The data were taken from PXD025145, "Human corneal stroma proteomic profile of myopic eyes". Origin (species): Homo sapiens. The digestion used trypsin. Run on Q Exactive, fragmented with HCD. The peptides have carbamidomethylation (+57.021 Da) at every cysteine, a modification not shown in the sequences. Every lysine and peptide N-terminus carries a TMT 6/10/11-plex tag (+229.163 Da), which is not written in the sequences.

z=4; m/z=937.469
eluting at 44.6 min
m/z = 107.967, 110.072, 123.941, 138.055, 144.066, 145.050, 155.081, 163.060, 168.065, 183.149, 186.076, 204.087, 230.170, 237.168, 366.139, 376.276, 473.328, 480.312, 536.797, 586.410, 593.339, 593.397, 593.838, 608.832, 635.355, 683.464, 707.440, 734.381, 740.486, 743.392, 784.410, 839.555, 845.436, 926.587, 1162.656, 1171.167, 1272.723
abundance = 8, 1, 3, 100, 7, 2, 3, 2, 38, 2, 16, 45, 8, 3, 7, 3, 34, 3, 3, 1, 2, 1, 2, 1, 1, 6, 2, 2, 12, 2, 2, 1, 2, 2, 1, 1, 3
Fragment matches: {"376.276": "y1", "473.328": "y2", "237.168": "y2++", "586.410": "y3", "683.464": "y4", "740.486": "y5", "839.555": "y6", "926.587": "y7", "480.312": "b2", "593.397": "b3", "707.440": "b4", "536.797": "b7++", "593.339": "b8++", "743.392": "b11-NH3++", "138.055": "ox HexNAc fragment", "144.066": "ox HexNAc fragment", "168.065": "ox HexNAc-2H2O", "186.076": "ox HexNAc-H2O", "204.087": "ox HexNAc", "366.139": "ox HexHexNAc", "1171.167": "Y0++", "1272.723": "Y1++", "155.081": "int. GP", "110.072": "Imm-H", "230.170": "tag ion", "593.838": "b8++ isotope"}
Putative peptide: LHINHNNLTESVGPLPK carrying about 1404 Da of N-glycan of unsettled composition, taking the precursor as the M+2 isotope peak (very likely, 90%)
Observed mass: 3745.847 Da